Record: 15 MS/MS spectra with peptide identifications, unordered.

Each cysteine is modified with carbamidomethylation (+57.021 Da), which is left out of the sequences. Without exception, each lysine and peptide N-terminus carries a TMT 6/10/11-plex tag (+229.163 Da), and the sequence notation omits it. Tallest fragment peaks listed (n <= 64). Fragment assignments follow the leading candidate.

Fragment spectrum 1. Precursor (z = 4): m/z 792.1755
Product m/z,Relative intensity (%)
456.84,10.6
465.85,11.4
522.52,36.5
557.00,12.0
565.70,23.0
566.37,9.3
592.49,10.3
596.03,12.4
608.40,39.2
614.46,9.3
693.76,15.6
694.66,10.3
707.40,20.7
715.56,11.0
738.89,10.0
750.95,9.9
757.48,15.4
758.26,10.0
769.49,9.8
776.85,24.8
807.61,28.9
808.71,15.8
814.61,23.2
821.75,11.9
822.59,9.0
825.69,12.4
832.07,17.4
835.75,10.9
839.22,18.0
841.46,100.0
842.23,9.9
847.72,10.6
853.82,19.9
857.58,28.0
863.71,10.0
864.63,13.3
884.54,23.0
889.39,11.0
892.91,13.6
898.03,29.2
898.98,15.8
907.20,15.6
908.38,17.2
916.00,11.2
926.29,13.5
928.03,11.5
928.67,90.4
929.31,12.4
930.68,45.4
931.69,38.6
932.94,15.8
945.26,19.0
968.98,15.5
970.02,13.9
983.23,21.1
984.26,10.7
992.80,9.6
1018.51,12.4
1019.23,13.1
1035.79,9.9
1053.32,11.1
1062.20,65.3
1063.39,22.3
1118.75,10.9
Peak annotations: y5+ (608.40), y6+ +V (707.40), y9+ +QSL (1035.79), y17++ (926.29), y18++ +N (983.23), y20++ +SA (1062.20), y21++ +L (1118.75), b4+ (614.46), b5+ +T (715.56), b7+ +SQ (930.68), b8++ +L (522.52), b14++ (807.61), b16++ +VA (892.91), b17++ +A (928.03), y19++ or y9-NH3+ (1018.51)
ID: VATLTSQLSANANLVAAFEQSLVNMTSR
Est. probability: 0.90
Other candidates: -
Error: +0.8 ppm; Backbone bonds with an ion: 12 of 27; Observed mass: 3164.673 Da

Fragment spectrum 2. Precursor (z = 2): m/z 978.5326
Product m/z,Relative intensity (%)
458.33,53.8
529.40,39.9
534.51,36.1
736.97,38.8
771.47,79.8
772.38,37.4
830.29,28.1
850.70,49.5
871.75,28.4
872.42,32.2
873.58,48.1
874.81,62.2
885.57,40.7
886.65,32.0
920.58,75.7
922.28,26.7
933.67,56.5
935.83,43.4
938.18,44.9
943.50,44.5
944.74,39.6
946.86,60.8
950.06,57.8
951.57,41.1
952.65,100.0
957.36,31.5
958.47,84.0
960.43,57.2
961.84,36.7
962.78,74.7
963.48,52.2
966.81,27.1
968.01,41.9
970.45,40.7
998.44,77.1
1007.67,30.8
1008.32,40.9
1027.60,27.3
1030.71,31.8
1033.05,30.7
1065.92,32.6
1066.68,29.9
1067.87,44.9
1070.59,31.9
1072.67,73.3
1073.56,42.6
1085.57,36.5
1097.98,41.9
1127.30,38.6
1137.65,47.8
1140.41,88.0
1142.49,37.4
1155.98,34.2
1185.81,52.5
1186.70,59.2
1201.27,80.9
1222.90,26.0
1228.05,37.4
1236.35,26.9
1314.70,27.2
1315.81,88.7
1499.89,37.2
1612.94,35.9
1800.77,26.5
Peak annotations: y7+ (771.47), y8+ +T (872.42), y10+ +TV (1072.67), y12+ +EI (1314.70), b2+ +DI (458.33), b3+ +A (529.40), y11+ or b9+ (1185.81), y7+ iso1 (772.38), y10+ iso1 (1073.56)
ID: DIALEITVTNSPSNPR
Est. probability: 0.90
Other candidates: -
Error: -1.0 ppm; Backbone bonds with an ion: 6 of 15; Observed mass: 1955.051 Da

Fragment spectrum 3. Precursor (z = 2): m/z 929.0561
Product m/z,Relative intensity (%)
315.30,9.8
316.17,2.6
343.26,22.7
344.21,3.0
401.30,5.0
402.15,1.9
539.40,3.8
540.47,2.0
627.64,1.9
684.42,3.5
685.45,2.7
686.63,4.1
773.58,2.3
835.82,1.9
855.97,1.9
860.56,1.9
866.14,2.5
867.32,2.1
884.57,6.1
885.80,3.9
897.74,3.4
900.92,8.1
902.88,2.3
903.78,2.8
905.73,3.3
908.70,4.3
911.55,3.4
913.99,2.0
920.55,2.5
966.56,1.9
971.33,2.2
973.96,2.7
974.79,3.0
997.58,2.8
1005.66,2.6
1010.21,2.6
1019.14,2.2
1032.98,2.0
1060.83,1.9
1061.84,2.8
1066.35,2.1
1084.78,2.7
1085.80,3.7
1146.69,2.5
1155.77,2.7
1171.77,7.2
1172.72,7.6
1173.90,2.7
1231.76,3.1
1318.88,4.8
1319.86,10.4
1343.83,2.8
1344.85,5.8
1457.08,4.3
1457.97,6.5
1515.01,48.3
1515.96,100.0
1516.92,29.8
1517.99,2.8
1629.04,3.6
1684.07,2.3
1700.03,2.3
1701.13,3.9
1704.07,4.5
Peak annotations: y3+ +PER (401.30), y6+ +GLL (684.42), y8+ +SL (884.57), y9+ +L (997.58), y10+ +S (1084.78), y11+ +S (1171.77), y12+ +F (1318.88), y14+ +PV (1515.01), b1+ +L (343.26), b3+ +PV (539.40), b4+ +F (686.63), b5+ +S (773.58), b6+ +S (860.56), b8+ +LS (1060.83), b11+ +LGL (1343.83), b12+ +L (1457.08), b9-H2O+ (1155.77), a1+ (315.30), y3+ iso1 (402.15)
ID: LPVFSSLSLGLLPER
Est. probability: 0.99
Other candidates: -
Error: +0.1 ppm; Backbone bonds with an ion: 10 of 14; Observed mass: 1856.098 Da

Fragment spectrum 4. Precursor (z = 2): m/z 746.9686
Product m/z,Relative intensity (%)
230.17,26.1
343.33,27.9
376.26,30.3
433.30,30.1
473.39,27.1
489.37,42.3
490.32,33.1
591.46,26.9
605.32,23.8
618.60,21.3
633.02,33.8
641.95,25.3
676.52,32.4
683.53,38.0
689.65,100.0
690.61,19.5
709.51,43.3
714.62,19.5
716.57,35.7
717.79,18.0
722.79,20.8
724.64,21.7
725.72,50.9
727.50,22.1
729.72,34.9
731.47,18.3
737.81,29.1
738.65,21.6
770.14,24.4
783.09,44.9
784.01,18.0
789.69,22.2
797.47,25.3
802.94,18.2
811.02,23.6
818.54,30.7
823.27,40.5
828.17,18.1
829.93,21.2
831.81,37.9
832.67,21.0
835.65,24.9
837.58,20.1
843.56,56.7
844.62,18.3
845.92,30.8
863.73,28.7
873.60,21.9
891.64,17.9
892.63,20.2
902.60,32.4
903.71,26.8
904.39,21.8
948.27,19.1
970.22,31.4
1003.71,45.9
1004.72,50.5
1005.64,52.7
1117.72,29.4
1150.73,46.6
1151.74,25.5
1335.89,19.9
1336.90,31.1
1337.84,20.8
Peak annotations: y1+ +K (376.26), y2+ +L (489.37), y4+ +NI (716.57), y5+ +W (902.60), y6+ +T (1003.71), y7+ +F (1150.73), b1+ +L (343.33), b3+ +FT (591.46), b5+ +WN (891.64), b6+ +I (1004.72), b7+ +L (1117.72), b5-H2O+ (873.60), p-H2O++ (737.81), y7+ iso1 (1151.74)
ID: LFTWNILK
Est. probability: 0.99
Other candidates: -
Error: +0.5 ppm; Backbone bonds with an ion: 7 of 7; Observed mass: 1491.923 Da

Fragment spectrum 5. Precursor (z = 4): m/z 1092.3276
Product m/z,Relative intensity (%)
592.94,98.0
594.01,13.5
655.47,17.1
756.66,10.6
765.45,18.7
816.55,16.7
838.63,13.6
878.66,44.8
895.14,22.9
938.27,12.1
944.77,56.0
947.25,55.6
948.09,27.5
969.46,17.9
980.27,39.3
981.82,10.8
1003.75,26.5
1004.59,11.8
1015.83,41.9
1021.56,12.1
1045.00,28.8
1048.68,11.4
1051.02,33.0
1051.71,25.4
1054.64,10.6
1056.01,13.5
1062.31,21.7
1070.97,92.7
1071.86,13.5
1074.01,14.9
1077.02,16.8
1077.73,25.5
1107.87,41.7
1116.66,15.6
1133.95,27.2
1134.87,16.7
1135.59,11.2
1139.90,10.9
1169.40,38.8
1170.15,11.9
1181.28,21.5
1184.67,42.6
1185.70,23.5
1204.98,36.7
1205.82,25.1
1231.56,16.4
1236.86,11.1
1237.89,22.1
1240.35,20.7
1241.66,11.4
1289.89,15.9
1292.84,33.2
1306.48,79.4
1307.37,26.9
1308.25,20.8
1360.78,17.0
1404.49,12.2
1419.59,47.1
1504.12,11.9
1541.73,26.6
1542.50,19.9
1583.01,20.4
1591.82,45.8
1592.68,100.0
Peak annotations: y7+ (816.55), y11+ (1184.67), y11++ (592.94), y14++ +PFT (765.45), y16++ +PE (878.66), y17++ +H (947.25), y18++ +L (1003.75), y19++ +F (1077.02), y20++ +L (1133.95), y21++ +A (1169.40), y22++ +A (1204.98), y23++ +A (1240.35), y24++ +V (1289.89), y28++ (1504.12), b4+ (655.47), b9+ (1116.66), b10+ +D (1231.56), b11+ +E (1360.78), b19++ (1051.02), b20++ +L (1107.87), b21++ +F (1181.28), b22++ +L (1237.89), b23++ +H (1306.48), b25++ +PE (1419.59), b27++ +PF (1541.73), b28++ +T (1591.82), b28-H2O++ (1583.01), y11+ iso1 (1185.70)
ID: AQLLGEGFADESLDLVAAALFLHPEPFTPPSSPQVGFLR
Est. probability: 0.90
Other candidates: -
Error: -1.7 ppm; Backbone bonds with an ion: 17 of 38; Observed mass: 4365.281 Da

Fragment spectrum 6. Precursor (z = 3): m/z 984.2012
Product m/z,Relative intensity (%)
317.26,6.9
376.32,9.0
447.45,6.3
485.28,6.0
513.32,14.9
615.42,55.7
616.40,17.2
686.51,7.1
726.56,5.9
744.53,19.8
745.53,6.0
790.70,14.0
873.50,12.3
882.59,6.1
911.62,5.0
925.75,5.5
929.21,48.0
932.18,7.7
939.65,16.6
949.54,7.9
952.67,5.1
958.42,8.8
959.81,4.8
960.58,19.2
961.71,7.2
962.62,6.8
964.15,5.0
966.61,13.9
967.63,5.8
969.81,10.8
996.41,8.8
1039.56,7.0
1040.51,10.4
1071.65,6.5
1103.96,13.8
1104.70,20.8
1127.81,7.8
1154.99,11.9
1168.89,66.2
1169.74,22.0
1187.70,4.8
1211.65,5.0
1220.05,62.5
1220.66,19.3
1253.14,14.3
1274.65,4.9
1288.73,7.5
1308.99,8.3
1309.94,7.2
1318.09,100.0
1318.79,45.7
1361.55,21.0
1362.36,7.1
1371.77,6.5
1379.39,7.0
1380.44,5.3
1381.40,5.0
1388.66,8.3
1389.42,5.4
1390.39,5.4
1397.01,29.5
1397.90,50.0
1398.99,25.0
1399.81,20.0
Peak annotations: y1+ +K (376.32), y2+ +A (447.45), y4+ +PA (615.42), y5+ +E (744.53), y6+ +E (873.50), y7+ +S (960.58), y10+ +GGL (1187.70), y11+ +S (1274.65), y12+ +P (1371.77), y12++ (686.51), y21++ (1127.81), y23++ +PS (1220.05), y25++ +PV (1318.09), b1+ +S (317.26), b3+ +PV (513.32), b7+ (966.61), b14++ (790.70), b16++ +PS (882.59), b18++ +GG (939.65), b19++ +L (996.41), b20++ +S (1039.56), b21++ +E (1103.96), b22++ +E (1168.89), b24++ +PA (1253.14), b7-NH3+ (949.54), b10-NH3+ (1220.66), a3+ (485.28), y4+ iso1 (616.40), y5+ iso1 (745.53), y7+ iso1 (961.71), b7+ iso1 (967.63)
ID: SPVPSLRPSSTGPSPSGGLSEEPAAK
Est. probability: 0.99
Other candidates: -
Error: +0.2 ppm; Backbone bonds with an ion: 14 of 25; Observed mass: 2949.582 Da

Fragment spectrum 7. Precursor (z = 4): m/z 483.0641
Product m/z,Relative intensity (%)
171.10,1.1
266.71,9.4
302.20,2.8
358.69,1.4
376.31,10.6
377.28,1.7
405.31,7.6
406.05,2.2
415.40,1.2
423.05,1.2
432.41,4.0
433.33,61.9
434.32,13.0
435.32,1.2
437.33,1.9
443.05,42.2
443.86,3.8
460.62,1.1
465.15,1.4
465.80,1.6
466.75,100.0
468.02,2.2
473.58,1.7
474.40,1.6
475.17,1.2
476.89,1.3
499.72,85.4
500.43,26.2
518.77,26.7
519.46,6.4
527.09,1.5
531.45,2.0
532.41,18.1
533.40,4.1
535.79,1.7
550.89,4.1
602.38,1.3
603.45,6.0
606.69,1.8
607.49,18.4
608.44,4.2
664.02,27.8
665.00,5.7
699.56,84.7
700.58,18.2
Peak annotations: y1+ +K (376.31), y2+ +G (433.33), y3+ +V (532.41), y3++ (266.71), y4+ +A (603.45), y4++ (302.20), b6++ (550.89), b7++ +L (607.49), b8++ +L (664.02), b9++ +A (699.56), y1+ iso1 (377.28), y2+ iso1 (434.32), y3+ iso1 (533.40)
ID: VGVKEELLAVGK
Est. probability: 0.99
Other candidates: -
Error: -0.3 ppm; Backbone bonds with an ion: 6 of 11; Observed mass: 1928.227 Da

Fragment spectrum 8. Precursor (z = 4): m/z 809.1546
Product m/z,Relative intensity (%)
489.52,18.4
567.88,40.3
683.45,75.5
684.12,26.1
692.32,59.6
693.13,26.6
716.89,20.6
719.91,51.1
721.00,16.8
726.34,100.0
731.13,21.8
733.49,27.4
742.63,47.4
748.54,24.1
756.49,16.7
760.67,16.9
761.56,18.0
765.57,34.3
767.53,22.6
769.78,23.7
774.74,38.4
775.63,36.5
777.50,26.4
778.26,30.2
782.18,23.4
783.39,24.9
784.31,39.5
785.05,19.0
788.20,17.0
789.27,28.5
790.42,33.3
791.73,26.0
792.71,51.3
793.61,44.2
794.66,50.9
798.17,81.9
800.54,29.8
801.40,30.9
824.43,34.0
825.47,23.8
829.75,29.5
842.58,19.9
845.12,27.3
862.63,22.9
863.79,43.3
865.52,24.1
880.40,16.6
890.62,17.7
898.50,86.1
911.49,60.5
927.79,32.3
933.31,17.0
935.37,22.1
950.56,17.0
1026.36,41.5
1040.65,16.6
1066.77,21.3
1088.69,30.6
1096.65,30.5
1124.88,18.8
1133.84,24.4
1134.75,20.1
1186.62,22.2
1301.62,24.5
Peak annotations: y8+ (824.43), y9+ +S (911.49), y11+ +QF (1186.62), y12+ +D (1301.62), y13++ +H (719.91), b6++ (567.88), b9++ +TFT (742.63), b12++ +LQA (898.50), b15++ +HDQ (1088.69), b15+++ (726.34)
ID: EKAMTDTFTLQAHDQFSPFSSSSGR
Est. probability: 0.90
Other candidates: -
Error: +0.9 ppm; Backbone bonds with an ion: 8 of 24; Observed mass: 3232.589 Da

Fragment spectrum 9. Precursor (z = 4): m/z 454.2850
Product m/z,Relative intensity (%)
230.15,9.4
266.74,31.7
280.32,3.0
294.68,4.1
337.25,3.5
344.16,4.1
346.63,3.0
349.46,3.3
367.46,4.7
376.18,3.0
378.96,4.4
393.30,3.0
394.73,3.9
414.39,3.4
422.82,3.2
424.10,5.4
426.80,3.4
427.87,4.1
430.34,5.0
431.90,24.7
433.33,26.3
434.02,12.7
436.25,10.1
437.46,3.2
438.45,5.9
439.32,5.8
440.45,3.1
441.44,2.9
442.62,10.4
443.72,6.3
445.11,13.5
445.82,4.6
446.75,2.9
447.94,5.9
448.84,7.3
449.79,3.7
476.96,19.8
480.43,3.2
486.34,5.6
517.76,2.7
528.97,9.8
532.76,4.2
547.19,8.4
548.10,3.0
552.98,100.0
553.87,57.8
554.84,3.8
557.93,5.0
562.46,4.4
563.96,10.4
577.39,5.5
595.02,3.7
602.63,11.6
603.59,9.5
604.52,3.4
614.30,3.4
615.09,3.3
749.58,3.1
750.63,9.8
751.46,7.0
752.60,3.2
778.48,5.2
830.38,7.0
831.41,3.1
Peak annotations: y1+ +K (376.18), y3++ +EK (431.90), b2+ +KY (750.63), b4++ +SD (476.96)
ID: KYSDEKK
Est. probability: 0.90
Other candidates: -
Error: -0.6 ppm; Backbone bonds with an ion: 3 of 6; Observed mass: 1813.111 Da

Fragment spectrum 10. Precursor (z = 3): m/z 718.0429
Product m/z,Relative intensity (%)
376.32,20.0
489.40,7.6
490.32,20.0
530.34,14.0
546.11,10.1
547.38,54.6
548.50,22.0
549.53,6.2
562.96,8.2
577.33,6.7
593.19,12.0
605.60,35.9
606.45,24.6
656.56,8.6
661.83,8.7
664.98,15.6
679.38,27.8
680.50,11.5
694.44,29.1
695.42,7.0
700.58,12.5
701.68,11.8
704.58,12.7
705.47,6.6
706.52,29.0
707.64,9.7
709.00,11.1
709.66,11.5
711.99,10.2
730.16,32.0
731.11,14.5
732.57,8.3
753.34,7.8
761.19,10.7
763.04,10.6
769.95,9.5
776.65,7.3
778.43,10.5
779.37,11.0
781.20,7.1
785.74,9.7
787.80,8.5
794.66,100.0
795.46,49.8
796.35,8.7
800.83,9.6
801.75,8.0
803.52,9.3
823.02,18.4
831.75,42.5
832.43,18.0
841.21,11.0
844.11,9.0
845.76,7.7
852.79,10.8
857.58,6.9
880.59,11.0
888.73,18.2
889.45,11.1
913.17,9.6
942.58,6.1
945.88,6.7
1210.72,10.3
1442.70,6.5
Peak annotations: y1+ +K (376.32), y2+ +N (490.32), y3+ +G (547.38), y4+ +F (694.44), y5+ +T (795.46), y6+ +F (942.58), y8++ +NE (593.19), b6+ (880.59), b9+ +SNE (1210.72), b9++ (605.60), b10++ +F (679.38), b11++ +T (730.16), b13++ +FG (831.75), y3-NH3+ (530.34), y5-NH3+ (778.43), b12-H2O++ (794.66), b13-H2O++ (823.02), b12++ or y12-H2O++ (803.52), y3+ iso1 (548.50), y4+ iso1 (695.42), y5+ iso1 (796.35)
ID: IADFGFSNEFTFGNK
Est. probability: 0.99
Other candidates: -
Error: +1.2 ppm; Backbone bonds with an ion: 8 of 14; Observed mass: 2151.107 Da

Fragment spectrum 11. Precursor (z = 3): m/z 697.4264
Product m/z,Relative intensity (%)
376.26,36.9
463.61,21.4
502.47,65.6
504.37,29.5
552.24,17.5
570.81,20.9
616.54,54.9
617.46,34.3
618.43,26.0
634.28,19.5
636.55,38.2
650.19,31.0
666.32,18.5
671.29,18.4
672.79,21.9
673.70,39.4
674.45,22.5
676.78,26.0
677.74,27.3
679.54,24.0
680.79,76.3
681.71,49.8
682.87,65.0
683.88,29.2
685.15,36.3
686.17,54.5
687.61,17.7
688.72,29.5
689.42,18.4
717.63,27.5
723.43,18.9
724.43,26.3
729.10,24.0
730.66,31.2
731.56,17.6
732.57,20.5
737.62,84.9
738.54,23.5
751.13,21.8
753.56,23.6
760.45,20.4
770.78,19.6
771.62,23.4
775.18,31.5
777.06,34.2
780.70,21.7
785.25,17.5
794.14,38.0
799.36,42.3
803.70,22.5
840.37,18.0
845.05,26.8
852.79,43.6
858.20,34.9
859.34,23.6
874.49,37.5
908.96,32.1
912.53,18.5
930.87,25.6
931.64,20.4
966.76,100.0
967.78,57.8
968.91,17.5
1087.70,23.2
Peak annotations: y1+ +K (376.26), y2+ +Q (504.37), y4+ +LI (730.66), y7+ +VEE (1087.70), y9++ +KD (780.70), y11++ +ST (874.49), b5++ (502.47), b6++ +V (552.24), b7++ +E (616.54), b8++ +E (680.79), b9++ +L (737.62), b10++ +I (794.14), b11++ +Q (858.20), y4+ iso1 (731.56)
ID: LSTKDVEELIQK
Est. probability: 0.99
Other candidates: -
Error: -1.4 ppm; Backbone bonds with an ion: 9 of 11; Observed mass: 2089.257 Da

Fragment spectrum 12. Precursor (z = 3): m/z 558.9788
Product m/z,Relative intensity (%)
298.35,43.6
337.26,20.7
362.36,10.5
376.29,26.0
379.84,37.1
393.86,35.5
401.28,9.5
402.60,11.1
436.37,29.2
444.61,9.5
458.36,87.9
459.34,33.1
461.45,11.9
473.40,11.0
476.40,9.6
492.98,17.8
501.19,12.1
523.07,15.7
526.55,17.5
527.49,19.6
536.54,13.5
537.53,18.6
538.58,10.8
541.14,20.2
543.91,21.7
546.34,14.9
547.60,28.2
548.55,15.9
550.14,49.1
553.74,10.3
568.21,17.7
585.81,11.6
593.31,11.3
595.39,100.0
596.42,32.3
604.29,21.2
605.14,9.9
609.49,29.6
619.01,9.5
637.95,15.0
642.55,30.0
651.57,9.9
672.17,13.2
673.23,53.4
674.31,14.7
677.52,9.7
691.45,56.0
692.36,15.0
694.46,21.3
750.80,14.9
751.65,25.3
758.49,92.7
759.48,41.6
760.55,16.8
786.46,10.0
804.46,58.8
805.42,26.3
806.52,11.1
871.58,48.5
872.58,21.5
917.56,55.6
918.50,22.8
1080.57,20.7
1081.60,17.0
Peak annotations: y3+ +LIR (401.28), y4+ +G (458.36), y5+ +H (595.39), y5++ (298.35), y6+ +Y (758.49), y6++ (379.84), y7+ +L (871.58), y7++ (436.37), y8++ +I (492.98), y9++ +S (536.54), b2+ +DM (476.40), b3+ +Q (604.29), b4+ +S (691.45), b5+ +I (804.46), b6+ +L (917.56), b7+ +Y (1080.57), b8++ +H (609.49), b9++ +G (637.95), b10++ +L (694.46), b5-H2O+ (786.46), y5+ iso1 (596.42), b3+ iso1 (605.14), b4+ iso1 (692.36), y6+ iso1 (759.48), b5+ iso1 (805.42), y7+ iso1 (872.58), b6+ iso1 (918.50), b7+ iso1 (1081.60)
ID: DMQSILYHGLIR
Est. probability: 0.99
Other candidates: -
Error: +1.2 ppm; Backbone bonds with an ion: 9 of 11; Observed mass: 1673.915 Da

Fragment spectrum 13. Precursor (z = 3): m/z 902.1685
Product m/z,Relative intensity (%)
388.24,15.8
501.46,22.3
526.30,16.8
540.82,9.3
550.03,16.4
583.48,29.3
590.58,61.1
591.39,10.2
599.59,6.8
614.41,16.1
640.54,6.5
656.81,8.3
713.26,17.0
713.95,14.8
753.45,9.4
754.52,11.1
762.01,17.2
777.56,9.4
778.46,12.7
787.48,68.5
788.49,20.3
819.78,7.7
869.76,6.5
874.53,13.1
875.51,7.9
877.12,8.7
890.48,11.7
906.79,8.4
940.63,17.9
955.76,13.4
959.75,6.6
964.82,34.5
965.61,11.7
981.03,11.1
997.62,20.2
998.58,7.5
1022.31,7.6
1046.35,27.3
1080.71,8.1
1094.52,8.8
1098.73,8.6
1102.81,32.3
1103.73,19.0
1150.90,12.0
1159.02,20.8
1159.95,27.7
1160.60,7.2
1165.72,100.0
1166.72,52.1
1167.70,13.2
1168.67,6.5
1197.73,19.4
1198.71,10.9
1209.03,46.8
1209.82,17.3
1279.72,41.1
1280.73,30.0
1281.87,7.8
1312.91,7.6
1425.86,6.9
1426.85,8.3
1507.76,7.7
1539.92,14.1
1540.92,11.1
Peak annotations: y3+ +VNR (388.24), y4+ +L (501.46), y5+ +L (614.41), y6+ +Y (777.56), y7+ +Y (940.63), y9+ +PQ (1165.72), y9++ (583.48), y10+ +N (1279.72), y12+ +DL (1507.76), y12++ (754.52), y16++ (959.75), b5+ (787.48), b7+ +PL (997.62), b8+ +T (1098.73), b8++ (550.03), b9+ +V (1197.73), b9++ (599.59), b10+ +D (1312.91), b10++ (656.81), b11+ +L (1425.86), b12+ +N (1539.92), b15++ +PQY (964.82), b16++ +Y (1046.35), b17++ +L (1102.81), b18++ +L (1159.02), b19++ +V (1209.03), b15-H2O++ (955.76), b8-H2O+ or y18++ (1080.71), b5+ iso1 (788.49), b7+ iso1 (998.58), y9+ iso1 (1166.72), b9+ iso1 (1198.71), y10+ iso1 (1280.73), b12+ iso1 (1540.92)
ID: IAMLEPLTVDLNPQYYLLVNR
Est. probability: 0.99
Other candidates: -
Error: -1.3 ppm; Backbone bonds with an ion: 13 of 20; Observed mass: 2703.484 Da

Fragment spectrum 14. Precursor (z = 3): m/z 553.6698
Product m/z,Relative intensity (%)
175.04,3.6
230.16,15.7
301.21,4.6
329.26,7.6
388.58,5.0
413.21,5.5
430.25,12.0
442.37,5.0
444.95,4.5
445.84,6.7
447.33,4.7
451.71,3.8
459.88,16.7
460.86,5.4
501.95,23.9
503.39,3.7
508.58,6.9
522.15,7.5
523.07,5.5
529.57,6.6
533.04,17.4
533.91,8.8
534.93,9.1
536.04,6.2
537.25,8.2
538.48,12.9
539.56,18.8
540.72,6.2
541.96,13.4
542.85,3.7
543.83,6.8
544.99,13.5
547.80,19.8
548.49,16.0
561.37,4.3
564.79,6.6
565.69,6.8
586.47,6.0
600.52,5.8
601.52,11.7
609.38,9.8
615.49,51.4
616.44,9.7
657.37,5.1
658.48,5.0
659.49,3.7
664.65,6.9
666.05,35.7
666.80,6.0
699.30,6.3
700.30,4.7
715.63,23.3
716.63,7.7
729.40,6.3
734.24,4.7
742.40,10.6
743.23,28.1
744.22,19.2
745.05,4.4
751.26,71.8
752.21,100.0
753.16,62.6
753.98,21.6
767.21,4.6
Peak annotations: y1+ +R (175.04), y4+ +PAS (430.25), y7++ +SQK (501.95), y8++ +A (537.25), y10++ +SG (609.38), y11++ +L (666.05), b1+ +V (329.26), b2+ +L (442.37), b4+ +SG (586.47), b5+ +A (657.37), b8++ +SQK (615.49), b11++ +PAS (743.23), a1+ (301.21), p-H2O+++ (547.80)
ID: VLSGASQKPASR
Est. probability: 0.99
Other candidates: -
Error: -0.3 ppm; Backbone bonds with an ion: 6 of 11; Observed mass: 1657.988 Da

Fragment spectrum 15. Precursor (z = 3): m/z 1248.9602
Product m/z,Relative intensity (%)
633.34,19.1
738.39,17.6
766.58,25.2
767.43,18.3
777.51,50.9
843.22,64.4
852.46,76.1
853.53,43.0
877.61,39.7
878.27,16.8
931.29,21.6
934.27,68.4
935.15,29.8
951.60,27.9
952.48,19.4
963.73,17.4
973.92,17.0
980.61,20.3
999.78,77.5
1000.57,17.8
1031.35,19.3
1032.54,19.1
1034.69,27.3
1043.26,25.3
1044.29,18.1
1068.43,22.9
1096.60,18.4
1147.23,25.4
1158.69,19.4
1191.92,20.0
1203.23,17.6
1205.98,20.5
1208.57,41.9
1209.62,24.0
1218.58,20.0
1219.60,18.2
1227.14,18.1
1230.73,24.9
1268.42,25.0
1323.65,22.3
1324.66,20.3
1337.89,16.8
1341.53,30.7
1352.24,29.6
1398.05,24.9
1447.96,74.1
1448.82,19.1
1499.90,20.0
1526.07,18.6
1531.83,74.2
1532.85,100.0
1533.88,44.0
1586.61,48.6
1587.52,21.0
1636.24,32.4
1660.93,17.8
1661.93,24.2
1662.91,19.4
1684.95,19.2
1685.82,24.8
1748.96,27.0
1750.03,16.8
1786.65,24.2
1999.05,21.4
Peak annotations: y6+ (738.39), y7+ +N (852.46), y8+ +V (951.60), y13+ (1531.83), y13++ (766.58), y14+ +E (1660.93), y16++ +LS (931.29), y18++ +SL (1031.35), b6+ (980.61), b8+ +DL (1208.57), b9+ +D (1323.65), b12+ +TM(ox)I (1684.95), b15++ +SLL (999.78), b16++ +S (1043.26), b21++ (1341.53), b22++ +L (1398.05), b18-H2O++ (1147.23), y7+ iso1 (853.53), y8+ iso1 (952.48), b8+ iso1 (1209.62), b9+ iso1 (1324.66), b12+ iso1 (1685.82)
ID: YECQGLDLDTM(ox)ISLLSEPQELLVNYVSDVR
Est. probability: 0.90
Other candidates: -
Error: +3.0 ppm; Backbone bonds with an ion: 12 of 29; Observed mass: 3743.859 Da

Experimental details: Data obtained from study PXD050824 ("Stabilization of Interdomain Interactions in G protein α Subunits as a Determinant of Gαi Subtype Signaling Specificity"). The sample material stems from Homo sapiens. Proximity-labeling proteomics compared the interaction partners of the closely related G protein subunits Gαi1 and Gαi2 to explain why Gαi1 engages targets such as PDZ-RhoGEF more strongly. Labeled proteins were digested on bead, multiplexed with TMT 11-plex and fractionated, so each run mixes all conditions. Proteolysis: trypsin. The instrument in this experiment was Orbitrap Fusion; ions were fragmented by CID. Expect fragment mass errors of up to 0.5 m/z.